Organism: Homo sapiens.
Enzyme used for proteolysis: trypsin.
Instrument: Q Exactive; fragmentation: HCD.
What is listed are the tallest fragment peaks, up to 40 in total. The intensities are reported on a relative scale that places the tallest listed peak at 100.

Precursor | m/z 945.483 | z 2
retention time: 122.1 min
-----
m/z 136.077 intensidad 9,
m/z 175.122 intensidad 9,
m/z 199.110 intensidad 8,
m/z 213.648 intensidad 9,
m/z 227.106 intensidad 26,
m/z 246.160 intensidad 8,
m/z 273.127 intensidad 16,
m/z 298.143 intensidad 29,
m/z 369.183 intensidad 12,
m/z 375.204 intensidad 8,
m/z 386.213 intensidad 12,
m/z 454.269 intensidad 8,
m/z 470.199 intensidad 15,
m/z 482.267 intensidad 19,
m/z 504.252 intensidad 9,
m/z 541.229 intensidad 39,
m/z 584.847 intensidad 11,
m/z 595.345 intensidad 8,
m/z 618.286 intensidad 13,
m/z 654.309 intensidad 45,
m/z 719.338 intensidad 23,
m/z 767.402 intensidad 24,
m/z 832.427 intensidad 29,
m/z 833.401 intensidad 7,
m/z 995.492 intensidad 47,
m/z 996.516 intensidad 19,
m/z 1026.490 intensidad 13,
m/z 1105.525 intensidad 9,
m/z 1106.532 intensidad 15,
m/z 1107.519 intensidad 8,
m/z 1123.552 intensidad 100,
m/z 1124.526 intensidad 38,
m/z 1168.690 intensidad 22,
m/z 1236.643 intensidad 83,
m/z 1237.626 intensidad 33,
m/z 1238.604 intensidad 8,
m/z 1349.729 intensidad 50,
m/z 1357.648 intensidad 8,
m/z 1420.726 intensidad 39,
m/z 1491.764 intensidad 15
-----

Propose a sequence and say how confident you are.
GDPEAALIQYLTNEEAR
How sure: 99%

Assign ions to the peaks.
136.08 -> imm(Y), 175.12 -> y_1, 199.11 -> internal PE-CO, 227.11 -> internal PE, 246.16 -> y_2, 298.14 -> internal PEA, 369.18 -> internal PEAA, 375.20 -> y_3, 470.20 -> b_5, 482.27 -> internal PEAAL, 504.25 -> y_4, 541.23 -> b_6, 618.29 -> y_5, 654.31 -> b_7, 719.34 -> y_6, 767.40 -> b_8, 832.43 -> y_7, 995.49 -> y_8, 1105.53 -> y_9-H2O, 1106.53 -> y_9-NH3, 1123.55 -> y_9, 1236.64 -> y_10, 1349.73 -> y_11, 1420.73 -> y_12, 1491.76 -> y_13

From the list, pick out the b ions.
b5, b6, b7 and b8.